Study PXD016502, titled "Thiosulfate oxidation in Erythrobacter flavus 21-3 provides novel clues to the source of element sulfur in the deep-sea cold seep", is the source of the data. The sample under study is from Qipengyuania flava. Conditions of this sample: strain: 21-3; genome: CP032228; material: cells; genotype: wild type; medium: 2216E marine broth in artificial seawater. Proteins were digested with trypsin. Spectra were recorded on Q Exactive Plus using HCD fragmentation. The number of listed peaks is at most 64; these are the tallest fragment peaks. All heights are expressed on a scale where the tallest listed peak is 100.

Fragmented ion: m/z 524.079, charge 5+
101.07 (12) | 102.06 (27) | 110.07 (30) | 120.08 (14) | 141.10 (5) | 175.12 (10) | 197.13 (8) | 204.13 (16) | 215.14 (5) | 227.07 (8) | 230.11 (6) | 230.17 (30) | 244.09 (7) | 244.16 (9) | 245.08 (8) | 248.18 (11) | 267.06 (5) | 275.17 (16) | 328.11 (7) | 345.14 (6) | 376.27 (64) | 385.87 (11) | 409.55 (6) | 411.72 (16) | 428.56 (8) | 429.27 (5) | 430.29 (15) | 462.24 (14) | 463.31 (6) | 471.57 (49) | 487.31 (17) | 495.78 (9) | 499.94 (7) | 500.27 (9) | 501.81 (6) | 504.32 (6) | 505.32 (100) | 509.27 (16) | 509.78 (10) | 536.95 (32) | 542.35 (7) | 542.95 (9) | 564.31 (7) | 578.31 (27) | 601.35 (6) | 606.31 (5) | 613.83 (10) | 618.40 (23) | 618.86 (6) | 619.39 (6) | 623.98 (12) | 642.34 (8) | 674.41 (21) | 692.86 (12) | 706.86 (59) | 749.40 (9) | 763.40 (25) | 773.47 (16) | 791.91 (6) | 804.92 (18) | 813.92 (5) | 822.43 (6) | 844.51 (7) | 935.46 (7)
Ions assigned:
Imm-Q	101.07
Imm-E	102.06
Imm-H	110.07
internal PV	197.13
internal LT	215.14
internal DE-H2O	227.07
internal TQ	230.11
intact tag	230.17
internal QD	244.09
y2-H2O^2+	244.16
internal DE	245.08
internal TQD	345.14
y1	376.27
b8^3+	385.87
b9^3+	409.55
b5^2+	411.72
b10^3+	428.56
internal PVHAG	462.24
b11^3+	471.57
y2-H2O	487.31
y2	505.32
b12^3+	509.27
b7^2+	509.78
b13^3+	542.95
b8^2+	578.31
b9^2+	613.83
y3	618.40
b15^3+	623.98
b10^2+	642.34
b11^2+	706.86
b12^2+	763.40
b13-H2O^2+	804.92
b13^2+	813.92
b5	822.43
b15^2+	935.46
Putative peptide: [+229.1629]-YTGRDPVHAGELTQDEIEK[+229.1629] (confident)
Molecular formula: C108[13C]8H184N28[15N]2O38
Share of listed intensity explained: 70%
Bonds covered: 12 of 18
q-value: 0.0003
Protein's organism: Qipengyuania flava